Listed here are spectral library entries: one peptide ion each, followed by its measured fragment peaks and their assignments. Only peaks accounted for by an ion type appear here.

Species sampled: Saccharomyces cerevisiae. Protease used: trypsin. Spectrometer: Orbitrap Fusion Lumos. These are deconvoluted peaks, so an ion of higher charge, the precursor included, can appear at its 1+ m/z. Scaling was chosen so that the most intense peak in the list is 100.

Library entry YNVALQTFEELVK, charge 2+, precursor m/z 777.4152
(278.114, 100)(b2) (1177.649, 92)(y10) (1106.610, 52)(y9) (993.527, 35)(y8) (377.183, 35)(b3)
(865.467, 30)(y7) (1276.713, 24)(y11) (976.503, 19)(y8-NH3) (261.087, 14)(b2-NH3) (764.418, 13)(y6)
(250.120, 12)(a2) (285.157, 10)(internal-NVA) (359.266, 9)(y3) (313.189, 9)(internal-ALQ) (488.309, 8)(y4)
Match confidence: 99%